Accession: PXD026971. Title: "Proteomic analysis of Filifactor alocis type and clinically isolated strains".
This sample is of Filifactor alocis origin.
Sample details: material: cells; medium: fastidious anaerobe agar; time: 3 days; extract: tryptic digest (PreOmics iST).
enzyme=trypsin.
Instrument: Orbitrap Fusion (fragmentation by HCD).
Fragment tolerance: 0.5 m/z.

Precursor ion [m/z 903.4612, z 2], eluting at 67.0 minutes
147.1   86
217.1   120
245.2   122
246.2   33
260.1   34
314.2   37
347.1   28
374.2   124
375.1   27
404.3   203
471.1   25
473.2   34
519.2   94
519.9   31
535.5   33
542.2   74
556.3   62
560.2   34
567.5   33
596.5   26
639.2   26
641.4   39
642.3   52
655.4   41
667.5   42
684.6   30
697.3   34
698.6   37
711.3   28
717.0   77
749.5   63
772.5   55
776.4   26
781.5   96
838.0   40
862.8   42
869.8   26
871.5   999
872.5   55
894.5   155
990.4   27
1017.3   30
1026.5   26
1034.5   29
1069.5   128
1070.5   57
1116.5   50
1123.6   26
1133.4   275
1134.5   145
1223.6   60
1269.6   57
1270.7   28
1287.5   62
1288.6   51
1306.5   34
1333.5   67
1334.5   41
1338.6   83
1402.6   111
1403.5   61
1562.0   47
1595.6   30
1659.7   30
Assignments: 1133.4 is y10+, 404.3 is y4+, 894.5 is prec-H2O++, 1134.5 is y10+ isotope, 374.2 is b3+, 245.2 is b2+, 217.1 is a2+, 1402.6 is b12+, 781.5 is y7+ or y14++, 519.2 is y5+, 147.1 is y1+, 717.0 is y13++, 542.2 is b5-H2O+, 1333.5 is y12+, 1287.5 is b11+, 1403.5 is b12+ isotope, 1269.6 is b11-H2O+, 1288.6 is b11+ isotope, 1116.5 is y10-NH3+, 667.5 is y12++, 655.4 is b6-H2O+, 1334.5 is y12+ isotope, 838.0 is y15++, 560.2 is b5+, 473.2 is b4+, 260.1 is y2+, 567.5 is y10++, 1659.7 is b15+, 347.1 is y3+, 375.1 is b3+ isotope
Possible peptides: {"MIEVSIPVRM[Oxidation]DDGSLK": "98%"}
Modified residues: oxidation on M10
Formula: C76H132N20O26S2
Calculated mass: 1804.9063 Da
Mass error: +0.9 ppm
Share of listed intensity explained: 51%
Bond coverage: 11 of 15
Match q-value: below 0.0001
From protein: Glutamate dehydrogenase (gluD, D6GU59)
Protein positions: 38-53
Species: Filifactor alocis
Neutral mass: 1804.908 Da
Residues whose order the peaks leave open: P7-D11